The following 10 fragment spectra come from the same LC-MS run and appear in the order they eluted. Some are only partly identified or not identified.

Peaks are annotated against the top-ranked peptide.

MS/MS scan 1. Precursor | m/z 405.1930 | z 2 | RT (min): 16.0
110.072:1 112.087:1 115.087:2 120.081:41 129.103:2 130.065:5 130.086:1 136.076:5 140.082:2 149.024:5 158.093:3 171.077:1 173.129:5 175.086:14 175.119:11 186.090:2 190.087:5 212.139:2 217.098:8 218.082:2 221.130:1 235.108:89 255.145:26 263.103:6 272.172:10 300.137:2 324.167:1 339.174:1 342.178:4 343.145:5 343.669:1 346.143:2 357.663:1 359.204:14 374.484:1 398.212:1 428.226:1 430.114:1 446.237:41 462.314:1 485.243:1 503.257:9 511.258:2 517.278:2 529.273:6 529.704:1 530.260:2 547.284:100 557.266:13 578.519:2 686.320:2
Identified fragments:
175.119: y1
272.172: y2
359.204: y3
446.237: y4
547.284: y5
263.103: b2
158.093: y1-NH3
255.145: y2-NH3
342.178: y3-NH3
428.226: y4-H2O
529.273: y5-H2O
530.260: y5-NH3
346.143: b3-H2O
235.108: a2
112.087: immonium R-NH3
120.081: immonium F
Possible peptides: {"DFTSSPR": "90%"}
Calculated mass: 808.3715 Da; Matched intensity: 76%; Bond coverage: 5 of 6

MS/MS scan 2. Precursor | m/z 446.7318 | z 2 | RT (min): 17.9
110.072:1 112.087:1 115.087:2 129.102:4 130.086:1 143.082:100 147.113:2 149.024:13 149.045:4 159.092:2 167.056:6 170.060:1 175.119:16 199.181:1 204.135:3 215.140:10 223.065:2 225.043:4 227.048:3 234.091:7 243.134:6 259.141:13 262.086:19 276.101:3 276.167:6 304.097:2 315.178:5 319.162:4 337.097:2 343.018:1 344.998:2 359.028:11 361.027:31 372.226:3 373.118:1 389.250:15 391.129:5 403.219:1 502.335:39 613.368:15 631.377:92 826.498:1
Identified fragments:
175.119: y1
276.167: y2
389.250: y3
502.335: y4
276.101: b3
391.129: b4
259.141: y2-NH3
372.226: y3-NH3
373.118: b4-H2O
112.087: immonium R-NH3
Possible peptides: {"AM[Oxidation]GDLLTR": "85%"}
Calculated mass: 891.4484 Da; Matched intensity: 23%; Bond coverage: 5 of 7

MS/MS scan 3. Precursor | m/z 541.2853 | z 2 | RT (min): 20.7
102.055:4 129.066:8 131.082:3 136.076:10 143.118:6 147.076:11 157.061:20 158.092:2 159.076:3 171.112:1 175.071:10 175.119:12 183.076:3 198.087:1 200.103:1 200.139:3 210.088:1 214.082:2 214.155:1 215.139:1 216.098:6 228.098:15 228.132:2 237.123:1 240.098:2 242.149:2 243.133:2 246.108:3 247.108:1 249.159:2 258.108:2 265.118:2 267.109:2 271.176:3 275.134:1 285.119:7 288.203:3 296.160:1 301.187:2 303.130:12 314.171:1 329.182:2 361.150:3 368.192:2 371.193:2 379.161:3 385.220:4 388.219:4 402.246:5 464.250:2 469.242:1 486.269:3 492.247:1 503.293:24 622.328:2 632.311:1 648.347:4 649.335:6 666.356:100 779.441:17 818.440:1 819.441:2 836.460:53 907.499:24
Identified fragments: no ion series assigned
Possible peptides: no confident match

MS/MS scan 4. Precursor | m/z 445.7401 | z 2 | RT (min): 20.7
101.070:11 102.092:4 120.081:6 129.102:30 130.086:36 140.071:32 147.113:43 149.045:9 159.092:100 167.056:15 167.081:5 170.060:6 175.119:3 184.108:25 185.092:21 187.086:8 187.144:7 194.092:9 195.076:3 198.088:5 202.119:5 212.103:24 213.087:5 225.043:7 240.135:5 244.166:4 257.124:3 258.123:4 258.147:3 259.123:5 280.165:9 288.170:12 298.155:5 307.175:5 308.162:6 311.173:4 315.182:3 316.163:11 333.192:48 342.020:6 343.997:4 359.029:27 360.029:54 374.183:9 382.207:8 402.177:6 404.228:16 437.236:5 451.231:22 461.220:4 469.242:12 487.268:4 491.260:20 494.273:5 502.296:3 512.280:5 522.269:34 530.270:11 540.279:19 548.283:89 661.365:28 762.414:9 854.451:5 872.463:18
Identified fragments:
147.113: y1
333.192: y2
404.228: y3
491.260: y4
548.283: y5
661.365: y6
762.414: y7
129.102: y1-H2O
130.086: y1-NH3
315.182: y2-H2O
316.163: y2-NH3
530.270: y5-H2O
212.103: b2-H2O
213.087: b2-NH3
382.207: b4-H2O
469.242: b5-H2O
540.279: b6-H2O
101.070: a1
202.119: a2
240.135: int(LGS-H2O)
258.123: int(AW)
258.147: int(LGS)
402.177: int(GSAW)
159.092: immonium W
Possible peptides: {"QTLGSAWK": "99%"}
Calculated mass: 889.4658 Da; Matched intensity: 56%; Bond coverage: 7 of 7

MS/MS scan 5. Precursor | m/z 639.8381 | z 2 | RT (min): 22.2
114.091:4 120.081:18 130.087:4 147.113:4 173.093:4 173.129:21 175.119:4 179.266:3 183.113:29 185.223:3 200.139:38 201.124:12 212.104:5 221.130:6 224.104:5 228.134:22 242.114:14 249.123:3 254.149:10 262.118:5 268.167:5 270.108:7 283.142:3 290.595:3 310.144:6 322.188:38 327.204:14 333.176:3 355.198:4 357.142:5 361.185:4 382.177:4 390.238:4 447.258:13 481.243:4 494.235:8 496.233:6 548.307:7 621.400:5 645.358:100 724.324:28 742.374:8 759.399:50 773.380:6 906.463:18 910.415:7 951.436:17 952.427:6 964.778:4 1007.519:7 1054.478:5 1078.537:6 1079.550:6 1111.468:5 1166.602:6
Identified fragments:
147.113: y1
390.238: y4
447.258: y5
548.307: y6
645.358: y7
759.399: y8
906.463: y9
1007.519: y10
201.124: b2
130.087: y1-NH3
742.374: y8-NH3
183.113: b2-H2O
254.149: b3-H2O
355.198: b4-H2O
173.129: a2
173.093: int(AT)
212.104: int(NP)
221.130: int(TF-CO)
249.123: int(TF)
262.118: int(FN)
120.081: immonium F
Possible peptides: {"ISATFNPTGGSVK": "99%"}
Calculated mass: 1277.6616 Da; Matched intensity: 52%; Bond coverage: 9 of 12

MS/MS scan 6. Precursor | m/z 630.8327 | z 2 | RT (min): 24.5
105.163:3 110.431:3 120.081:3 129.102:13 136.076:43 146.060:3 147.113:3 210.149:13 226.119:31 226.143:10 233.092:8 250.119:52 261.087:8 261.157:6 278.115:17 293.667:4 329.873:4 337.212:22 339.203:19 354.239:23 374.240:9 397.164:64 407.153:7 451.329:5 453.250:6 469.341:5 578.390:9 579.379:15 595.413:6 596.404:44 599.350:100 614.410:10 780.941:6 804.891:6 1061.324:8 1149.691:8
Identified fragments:
147.113: y1
261.157: y2
374.240: y3
599.350: y5
278.115: b2
407.153: b3
129.102: y1-H2O
261.087: b2-NH3
250.119: a2
226.119: int(PQ)
339.203: int(IPQ)
453.250: int(PQLN)
136.076: immonium Y
Possible peptides: {"NYEAAIPQLNK": "85%"}
Calculated mass: 1259.6510 Da; Matched intensity: 53%; Bond coverage: 6 of 10

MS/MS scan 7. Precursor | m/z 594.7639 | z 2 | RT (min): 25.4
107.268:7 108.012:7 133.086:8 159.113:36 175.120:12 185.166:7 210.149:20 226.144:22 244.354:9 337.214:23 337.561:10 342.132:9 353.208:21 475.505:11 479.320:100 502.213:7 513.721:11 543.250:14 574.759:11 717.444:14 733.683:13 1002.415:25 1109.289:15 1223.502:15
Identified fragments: no ion series assigned
Possible peptides: unidentified

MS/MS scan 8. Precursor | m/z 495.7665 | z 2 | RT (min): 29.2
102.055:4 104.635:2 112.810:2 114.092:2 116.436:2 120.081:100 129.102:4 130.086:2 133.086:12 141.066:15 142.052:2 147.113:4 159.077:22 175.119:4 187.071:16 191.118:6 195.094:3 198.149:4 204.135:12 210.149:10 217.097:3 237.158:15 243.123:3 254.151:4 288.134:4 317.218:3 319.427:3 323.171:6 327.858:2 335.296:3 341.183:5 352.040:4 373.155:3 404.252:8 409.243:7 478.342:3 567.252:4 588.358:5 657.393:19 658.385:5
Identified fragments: no ion series assigned
Possible peptides: unknown

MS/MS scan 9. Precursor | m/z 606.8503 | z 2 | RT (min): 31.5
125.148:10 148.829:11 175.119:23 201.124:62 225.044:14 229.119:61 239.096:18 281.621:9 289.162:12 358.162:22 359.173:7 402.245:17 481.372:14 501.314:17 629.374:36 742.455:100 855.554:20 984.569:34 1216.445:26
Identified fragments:
175.119: y1
289.162: y2
402.245: y3
501.314: y4
629.374: y5
742.455: y6
855.554: y7
229.119: b2
358.162: b3
201.124: a2
Possible peptides: {"VEELLQVLNR": "99%"}
Calculated mass: 1211.6874 Da; Matched intensity: 72%; Bond coverage: 8 of 9

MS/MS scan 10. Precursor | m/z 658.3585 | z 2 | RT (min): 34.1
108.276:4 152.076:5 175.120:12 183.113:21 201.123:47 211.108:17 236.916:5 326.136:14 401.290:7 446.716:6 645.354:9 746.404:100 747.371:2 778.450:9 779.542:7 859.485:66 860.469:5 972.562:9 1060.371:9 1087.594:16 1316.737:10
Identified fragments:
175.120: y1
401.290: y3
645.354: y5
746.404: y6
859.485: y7
972.562: y8
1087.594: y9
211.108: b2-H2O
326.136: b3-H2O
201.123: a2
Possible peptides: {"EVDLLTEDILR": "99%"}
Calculated mass: 1314.7031 Da; Matched intensity: 78%; Bond coverage: 7 of 10

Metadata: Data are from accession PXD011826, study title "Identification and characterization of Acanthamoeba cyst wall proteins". Material from Acanthamoeba castellanii str. Neff was analysed. Recorded for this sample: strain: Neff; material: purified mature cyst walls. Enzyme: trypsin.